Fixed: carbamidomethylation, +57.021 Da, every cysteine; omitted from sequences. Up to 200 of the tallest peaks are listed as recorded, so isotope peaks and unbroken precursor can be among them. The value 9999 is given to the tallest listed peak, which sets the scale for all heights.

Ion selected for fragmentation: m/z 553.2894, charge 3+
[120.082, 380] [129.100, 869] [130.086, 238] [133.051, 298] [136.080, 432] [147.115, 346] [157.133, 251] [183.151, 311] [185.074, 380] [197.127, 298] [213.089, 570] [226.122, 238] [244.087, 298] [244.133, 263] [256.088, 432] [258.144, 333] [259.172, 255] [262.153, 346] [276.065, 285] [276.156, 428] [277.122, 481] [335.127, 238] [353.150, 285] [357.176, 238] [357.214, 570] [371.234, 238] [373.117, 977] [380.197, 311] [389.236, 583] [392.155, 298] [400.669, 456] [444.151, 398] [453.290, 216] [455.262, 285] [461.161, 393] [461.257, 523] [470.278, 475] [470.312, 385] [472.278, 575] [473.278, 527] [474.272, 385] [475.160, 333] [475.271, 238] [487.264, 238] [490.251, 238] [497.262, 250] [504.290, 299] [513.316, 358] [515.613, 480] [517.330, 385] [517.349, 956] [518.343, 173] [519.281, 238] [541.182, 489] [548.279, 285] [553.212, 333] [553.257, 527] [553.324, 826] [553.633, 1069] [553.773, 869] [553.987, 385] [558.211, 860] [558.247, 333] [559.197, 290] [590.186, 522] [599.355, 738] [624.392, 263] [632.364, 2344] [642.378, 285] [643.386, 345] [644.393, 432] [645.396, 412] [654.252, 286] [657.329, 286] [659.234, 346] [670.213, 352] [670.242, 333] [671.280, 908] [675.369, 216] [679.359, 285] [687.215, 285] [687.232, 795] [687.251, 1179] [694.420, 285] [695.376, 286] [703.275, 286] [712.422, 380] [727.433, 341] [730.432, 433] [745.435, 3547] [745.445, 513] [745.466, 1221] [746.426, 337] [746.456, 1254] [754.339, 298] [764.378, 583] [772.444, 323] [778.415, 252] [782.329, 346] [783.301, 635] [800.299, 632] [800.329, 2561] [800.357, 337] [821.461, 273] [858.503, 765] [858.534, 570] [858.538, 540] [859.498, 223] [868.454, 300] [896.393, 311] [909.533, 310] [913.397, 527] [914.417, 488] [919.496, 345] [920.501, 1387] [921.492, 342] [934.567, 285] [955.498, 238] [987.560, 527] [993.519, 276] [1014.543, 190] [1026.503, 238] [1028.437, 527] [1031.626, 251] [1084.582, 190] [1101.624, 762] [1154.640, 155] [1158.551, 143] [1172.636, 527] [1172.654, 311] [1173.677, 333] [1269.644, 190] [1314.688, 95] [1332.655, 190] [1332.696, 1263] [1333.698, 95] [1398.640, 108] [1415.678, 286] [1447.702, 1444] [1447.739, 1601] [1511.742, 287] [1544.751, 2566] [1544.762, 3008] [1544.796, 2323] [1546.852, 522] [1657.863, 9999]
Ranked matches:
1) LPDCANEILDKLEK (0.99)
Mods: only the fixed ones | Theoretical neutral mass: 1656.8393 Da | From protein: methylmalonyl-CoA mutase (A0A0K0EKK3) | Location: 718-731 | Measured neutral mass: 1656.846 Da | Order not fixed by the main ion series: none
Ions assigned: 130.086 y1-NH3, 147.115 y1, 183.151 a2, 258.144 y2-H2O, 259.172 y4++, 276.156 y2, 357.176 int. NEI, 357.214 int. LDK, 371.234 y3-H2O, 373.117 int. PDC, 389.236 y3, 475.160 int. CANE, 517.330 y4, 632.364 y5, 654.252 b6-NH3, 671.280 b6, 727.433 y6-H2O, 745.445 y6, 764.378 y13-NH3++, 782.329 b7-H2O, 783.301 b7-NH3, 800.329 b7, 858.534 y7, 896.393 b8-NH3, 913.397 b8, 987.560 y8, 1026.503 b9, 1084.582 y9-NH3, 1101.624 y9, 1154.640 y10-H2O, 1172.654 y10, 1314.688 y11-H2O, 1332.696 y11, 1333.698 y11 13C, 1447.702 y12, 1511.742 b13, 1544.762 y13

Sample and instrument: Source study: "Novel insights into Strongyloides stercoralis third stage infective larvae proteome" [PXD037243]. Species of origin: Strongyloides stercoralis. The digestion used trypsin. Instrument | TripleTOF 5600.